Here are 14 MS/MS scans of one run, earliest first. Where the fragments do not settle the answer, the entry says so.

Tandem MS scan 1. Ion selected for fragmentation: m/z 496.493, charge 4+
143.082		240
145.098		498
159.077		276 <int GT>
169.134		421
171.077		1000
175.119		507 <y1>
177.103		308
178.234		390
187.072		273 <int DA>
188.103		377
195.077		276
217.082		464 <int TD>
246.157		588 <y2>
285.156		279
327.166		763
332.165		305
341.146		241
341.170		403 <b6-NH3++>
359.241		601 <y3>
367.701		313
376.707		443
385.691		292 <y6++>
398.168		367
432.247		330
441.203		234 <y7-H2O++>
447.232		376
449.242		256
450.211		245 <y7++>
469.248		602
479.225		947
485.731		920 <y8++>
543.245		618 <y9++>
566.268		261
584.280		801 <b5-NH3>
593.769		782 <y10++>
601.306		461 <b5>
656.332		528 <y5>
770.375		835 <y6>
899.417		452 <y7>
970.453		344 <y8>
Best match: (carb)-DGTRKPVTDAENC(cam)HLAR
P(correct): 70%
Also possible: DGTRK(carb)PVTDAENC(cam)HLAR (15%)
Species: Bos taurus
Precursor neutral mass: 1981.943 Da

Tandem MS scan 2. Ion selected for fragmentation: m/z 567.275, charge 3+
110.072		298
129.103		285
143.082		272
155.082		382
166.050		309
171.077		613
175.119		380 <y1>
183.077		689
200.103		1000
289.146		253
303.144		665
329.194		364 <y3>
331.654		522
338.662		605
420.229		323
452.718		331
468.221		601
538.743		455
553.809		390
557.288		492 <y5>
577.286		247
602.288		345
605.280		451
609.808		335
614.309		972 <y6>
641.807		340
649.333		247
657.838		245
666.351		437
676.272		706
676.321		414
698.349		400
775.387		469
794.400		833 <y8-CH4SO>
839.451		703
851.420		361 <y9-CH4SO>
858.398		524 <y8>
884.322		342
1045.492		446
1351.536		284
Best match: GAQLGVMQGPM(ox)GPMGPR
P(correct): 50%
Also possible: GAQLGVMQGP(ox)MGPMGPR (35%)
Species: Homo sapiens
Precursor neutral mass: 1698.803 Da

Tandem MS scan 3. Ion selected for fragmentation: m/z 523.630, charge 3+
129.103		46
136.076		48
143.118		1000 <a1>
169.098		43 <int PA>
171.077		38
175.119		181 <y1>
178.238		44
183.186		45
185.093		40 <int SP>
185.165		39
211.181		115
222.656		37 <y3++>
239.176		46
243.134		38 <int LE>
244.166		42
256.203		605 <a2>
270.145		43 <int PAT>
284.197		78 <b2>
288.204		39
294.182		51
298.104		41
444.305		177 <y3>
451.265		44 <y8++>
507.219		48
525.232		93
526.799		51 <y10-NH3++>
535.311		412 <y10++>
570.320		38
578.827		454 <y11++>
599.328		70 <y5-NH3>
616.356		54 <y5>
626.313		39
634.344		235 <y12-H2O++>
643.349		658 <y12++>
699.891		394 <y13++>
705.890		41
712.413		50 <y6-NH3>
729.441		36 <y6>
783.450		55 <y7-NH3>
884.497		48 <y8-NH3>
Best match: (cam)-LLESPATALGDIRR
P(correct): 85%
Calculated monoisotopic mass: 1567.8682 Da
Species: Homo sapiens
Precursor neutral mass: 1567.868 Da

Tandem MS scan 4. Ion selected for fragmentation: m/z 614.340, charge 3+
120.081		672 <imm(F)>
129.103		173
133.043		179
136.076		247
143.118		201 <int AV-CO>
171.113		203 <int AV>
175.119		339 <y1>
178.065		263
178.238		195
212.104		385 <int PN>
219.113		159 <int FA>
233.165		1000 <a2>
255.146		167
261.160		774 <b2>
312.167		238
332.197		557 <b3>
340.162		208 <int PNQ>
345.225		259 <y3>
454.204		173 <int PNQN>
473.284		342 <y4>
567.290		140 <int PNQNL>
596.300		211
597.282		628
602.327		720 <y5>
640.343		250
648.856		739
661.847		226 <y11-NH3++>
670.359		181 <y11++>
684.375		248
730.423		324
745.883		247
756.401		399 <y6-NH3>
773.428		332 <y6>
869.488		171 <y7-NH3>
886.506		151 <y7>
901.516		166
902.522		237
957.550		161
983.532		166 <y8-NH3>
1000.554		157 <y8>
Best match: LFAVAPNQNLK(carb)EQGLR
P(correct): 90%
Calculated monoisotopic mass: 1839.9955 Da
Species: Homo sapiens
Precursor neutral mass: 1839.998 Da

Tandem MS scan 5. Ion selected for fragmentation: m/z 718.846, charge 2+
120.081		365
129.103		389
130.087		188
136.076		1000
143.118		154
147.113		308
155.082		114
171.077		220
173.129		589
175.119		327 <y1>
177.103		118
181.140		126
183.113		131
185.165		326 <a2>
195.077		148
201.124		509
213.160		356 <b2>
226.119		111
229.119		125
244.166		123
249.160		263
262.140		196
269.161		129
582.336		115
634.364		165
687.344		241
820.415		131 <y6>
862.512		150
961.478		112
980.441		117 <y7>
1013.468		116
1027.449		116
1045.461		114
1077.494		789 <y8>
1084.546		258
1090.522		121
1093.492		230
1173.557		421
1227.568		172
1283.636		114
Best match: VIM(ox)PC(cam)SW(ox)WVAR
P(correct): 30%
Also possible: VIM(ox)PC(cam)SWW(ox)VAR (30%); VIMP(ox)C(cam)SW(ox)WVAR (5%); VIMP(ox)C(cam)SWW(ox)VAR (5%)
Precursor neutral mass: 1435.677 Da

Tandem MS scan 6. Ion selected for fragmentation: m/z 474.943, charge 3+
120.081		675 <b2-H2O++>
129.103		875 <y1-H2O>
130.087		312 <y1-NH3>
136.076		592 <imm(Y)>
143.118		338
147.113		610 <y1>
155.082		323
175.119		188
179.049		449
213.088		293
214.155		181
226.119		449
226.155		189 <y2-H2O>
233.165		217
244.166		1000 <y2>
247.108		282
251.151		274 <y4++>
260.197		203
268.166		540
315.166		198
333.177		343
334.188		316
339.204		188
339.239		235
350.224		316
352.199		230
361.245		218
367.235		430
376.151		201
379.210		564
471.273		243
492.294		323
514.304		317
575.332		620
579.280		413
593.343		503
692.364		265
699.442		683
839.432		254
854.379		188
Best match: KQGIFGKYEKPK
P(correct): 25%
Precursor neutral mass: 1421.807 Da

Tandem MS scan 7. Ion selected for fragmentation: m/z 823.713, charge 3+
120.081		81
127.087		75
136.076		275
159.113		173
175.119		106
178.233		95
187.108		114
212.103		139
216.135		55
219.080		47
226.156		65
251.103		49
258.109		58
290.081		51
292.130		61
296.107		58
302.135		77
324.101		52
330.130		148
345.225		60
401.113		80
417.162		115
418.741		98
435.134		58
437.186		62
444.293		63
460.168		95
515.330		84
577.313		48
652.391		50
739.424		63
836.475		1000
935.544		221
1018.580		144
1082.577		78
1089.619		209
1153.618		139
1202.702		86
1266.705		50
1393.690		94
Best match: no peptide assigned
Precursor neutral mass: 2468.117 Da

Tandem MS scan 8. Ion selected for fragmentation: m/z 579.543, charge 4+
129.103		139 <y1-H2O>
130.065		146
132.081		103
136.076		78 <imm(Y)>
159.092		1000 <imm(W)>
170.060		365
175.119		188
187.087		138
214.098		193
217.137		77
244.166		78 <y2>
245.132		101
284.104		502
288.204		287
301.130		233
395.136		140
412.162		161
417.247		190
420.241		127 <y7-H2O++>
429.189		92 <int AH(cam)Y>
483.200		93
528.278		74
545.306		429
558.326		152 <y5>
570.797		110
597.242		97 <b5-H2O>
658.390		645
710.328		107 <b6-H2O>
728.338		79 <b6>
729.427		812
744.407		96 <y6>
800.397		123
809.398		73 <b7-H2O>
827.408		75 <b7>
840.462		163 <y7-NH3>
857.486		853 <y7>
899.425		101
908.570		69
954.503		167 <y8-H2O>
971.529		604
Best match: EGAH(cam)YLVWGVSSDLWGEKPK
P(correct): 25%
Also possible: (cam)-EGAHYLVWGVSSDLWGEKPK (10%)
Precursor neutral mass: 2314.143 Da

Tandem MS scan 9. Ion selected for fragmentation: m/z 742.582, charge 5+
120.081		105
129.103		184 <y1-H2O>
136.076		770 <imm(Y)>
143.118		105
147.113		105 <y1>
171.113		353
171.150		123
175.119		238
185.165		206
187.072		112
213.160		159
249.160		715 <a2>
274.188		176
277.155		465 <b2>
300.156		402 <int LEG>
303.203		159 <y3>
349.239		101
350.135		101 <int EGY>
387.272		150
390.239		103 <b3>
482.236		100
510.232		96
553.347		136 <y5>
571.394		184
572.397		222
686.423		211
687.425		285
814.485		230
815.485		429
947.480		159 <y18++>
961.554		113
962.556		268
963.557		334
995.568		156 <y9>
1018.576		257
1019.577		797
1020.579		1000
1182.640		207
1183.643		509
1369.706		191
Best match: YLIVVTDGHPLEGYKEPC(cam)GGLEDAVNEAKHLGVK selected as M+1
P(correct): 60%
Precursor neutral mass: 3707.874 Da (M+1 peak)

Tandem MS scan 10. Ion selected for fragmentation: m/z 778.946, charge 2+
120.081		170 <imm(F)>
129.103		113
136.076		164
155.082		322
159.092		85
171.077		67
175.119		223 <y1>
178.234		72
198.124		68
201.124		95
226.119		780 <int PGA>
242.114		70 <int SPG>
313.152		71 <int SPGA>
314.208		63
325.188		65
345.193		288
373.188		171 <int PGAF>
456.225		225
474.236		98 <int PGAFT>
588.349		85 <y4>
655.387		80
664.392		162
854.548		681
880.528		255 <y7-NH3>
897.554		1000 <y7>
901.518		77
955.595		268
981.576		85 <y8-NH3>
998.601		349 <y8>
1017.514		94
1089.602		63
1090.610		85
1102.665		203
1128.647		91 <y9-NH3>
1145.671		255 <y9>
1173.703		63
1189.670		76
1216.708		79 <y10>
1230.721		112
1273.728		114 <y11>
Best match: VSPGAFTPLVK(carb)LER
P(correct): 85%
Calculated monoisotopic mass: 1555.8722 Da
Species: Homo sapiens
Precursor neutral mass: 1555.877 Da

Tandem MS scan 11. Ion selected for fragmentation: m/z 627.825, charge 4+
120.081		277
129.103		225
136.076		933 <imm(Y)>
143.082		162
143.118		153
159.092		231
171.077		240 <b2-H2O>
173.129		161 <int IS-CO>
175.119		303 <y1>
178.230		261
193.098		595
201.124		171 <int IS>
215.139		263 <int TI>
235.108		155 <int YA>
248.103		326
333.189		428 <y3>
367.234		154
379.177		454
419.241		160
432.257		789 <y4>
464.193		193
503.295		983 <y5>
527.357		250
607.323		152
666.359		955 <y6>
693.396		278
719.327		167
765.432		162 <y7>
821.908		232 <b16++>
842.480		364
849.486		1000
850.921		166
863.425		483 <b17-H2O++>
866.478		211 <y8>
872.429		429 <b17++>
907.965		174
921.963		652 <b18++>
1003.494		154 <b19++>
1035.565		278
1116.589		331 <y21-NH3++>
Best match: STATISGLKPGVDYTITVYAVTGR and a potassium ion in place of a proton (+37.956 Da), position not fixed by the fragments
P(correct): 40%
Precursor neutral mass: 2507.271 Da

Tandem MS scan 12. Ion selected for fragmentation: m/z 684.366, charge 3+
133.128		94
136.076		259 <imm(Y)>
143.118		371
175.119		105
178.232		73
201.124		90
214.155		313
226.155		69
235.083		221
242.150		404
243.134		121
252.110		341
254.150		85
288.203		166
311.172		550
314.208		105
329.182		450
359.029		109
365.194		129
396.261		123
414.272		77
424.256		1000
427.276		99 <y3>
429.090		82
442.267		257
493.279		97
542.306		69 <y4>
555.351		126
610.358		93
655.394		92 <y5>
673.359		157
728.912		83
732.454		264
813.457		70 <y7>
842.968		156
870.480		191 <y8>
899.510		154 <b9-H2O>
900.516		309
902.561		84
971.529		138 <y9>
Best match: MK(+4)PLDGSALYTGSALDFVR(+6)
P(correct): 85%
Calculated monoisotopic mass: 2050.0802 Da
Species: Homo sapiens
Precursor neutral mass: 2050.076 Da

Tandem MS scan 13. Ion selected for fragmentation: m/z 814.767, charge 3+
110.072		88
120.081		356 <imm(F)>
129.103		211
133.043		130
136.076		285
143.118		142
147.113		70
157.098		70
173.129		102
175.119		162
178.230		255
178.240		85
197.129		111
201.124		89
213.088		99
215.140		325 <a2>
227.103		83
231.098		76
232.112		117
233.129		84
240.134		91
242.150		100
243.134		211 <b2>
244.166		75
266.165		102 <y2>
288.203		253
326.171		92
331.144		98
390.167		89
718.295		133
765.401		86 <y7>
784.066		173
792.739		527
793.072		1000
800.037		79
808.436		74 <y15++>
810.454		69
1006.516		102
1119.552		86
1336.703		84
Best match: ELLQTELSGFLDAQK(+4)DVDAVDK(+4)
P(correct): 30%
Precursor neutral mass: 2441.279 Da

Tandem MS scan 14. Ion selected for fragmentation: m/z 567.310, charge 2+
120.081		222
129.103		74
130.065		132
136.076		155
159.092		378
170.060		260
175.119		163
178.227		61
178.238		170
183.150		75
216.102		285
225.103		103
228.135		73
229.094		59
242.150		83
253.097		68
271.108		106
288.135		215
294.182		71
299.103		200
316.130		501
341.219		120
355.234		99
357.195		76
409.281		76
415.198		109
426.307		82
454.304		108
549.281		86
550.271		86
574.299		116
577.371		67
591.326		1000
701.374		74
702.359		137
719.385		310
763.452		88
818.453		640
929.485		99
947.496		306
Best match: unidentified
Precursor neutral mass: 1132.605 Da

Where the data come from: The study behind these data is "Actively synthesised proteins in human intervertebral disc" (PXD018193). The biological material was derived from Homo sapiens. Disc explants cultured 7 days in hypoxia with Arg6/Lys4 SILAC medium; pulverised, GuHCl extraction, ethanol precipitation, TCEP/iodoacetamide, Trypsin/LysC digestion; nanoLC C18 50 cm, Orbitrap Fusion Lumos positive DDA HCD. Recorded for this sample: material: nucleus pulposus; clinical group: adolescent idiopathic scoliosis (young, non-degenerated); treatment: ex vivo explant culture with heavy arginine and lysine in hypoxia (1% oxygen); time: 7 days; medium: arginine- and lysine-free alpha-MEM with 10% dialysed FBS, Arg6 and Lys4. For digestion, trypsin was used. Instrument used: Orbitrap Fusion Lumos. Fragmentation used: HCD.